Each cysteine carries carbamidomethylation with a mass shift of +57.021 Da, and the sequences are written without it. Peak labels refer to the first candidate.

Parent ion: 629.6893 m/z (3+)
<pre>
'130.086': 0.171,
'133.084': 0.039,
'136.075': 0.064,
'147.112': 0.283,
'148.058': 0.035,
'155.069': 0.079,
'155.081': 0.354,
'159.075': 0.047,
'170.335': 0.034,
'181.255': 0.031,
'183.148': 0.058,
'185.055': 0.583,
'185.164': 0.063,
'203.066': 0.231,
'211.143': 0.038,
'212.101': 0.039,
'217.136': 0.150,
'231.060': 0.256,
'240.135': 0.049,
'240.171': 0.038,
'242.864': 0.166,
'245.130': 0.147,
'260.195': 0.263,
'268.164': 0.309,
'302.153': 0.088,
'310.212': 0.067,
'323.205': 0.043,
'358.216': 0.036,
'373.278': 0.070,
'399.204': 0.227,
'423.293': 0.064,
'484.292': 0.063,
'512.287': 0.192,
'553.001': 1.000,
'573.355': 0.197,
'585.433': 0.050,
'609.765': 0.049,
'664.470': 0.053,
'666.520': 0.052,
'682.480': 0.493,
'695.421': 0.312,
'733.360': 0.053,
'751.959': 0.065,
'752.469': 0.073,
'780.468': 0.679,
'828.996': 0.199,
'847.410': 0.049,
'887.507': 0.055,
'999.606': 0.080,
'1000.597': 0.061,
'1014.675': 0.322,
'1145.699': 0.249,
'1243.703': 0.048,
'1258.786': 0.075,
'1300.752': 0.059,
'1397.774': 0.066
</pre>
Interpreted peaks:
130.086	y1-NH3
147.112	y1
155.081	internal PG
183.148	internal PL-CO
203.066	a2
211.143	internal PL
217.136	internal LM-CO
231.060	b2
245.130	internal LM
260.195	y2
268.164	internal PGL
302.153	internal GLM
310.212	internal PLV
358.216	internal LML
373.278	y3
399.204	internal PGLM
423.293	internal PLVL
512.287	internal PGLML
553.001	y15^3
573.355	y10^2
585.433	y5
682.480	y6
695.421	y12^2
751.959	y13^2
780.468	y14^2
828.996	y15^2
1014.675	y9
1145.699	y10
1258.786	y11
Candidates:
1. DDPGLMLMGFKPLVLLK: firm
PTMs: none; Error: +2.7 ppm; Matched intensity: 76%; Protein match: X-ray repair cross-complementing protein 6 (XRCC6, P12956); Location: 341-357; Organism: Homo sapiens; Precursor neutral mass: 1886.046 Da; Residues whose order the peaks leave open: G9-K11, L13-V14

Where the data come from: Sample organism: Homo sapiens. The sample: strain: HCA2-hTert; material: primary fibroblasts; genotype: wild type; treatment: heavy SILAC labeling (13C6 Arg, 13C6 Lys); time: 4 days of labeling; medium: SILAC MEM with 15% dialyzed FBS; setting: confluent quiescent culture; fraction: 8. Dissociation method: HCD.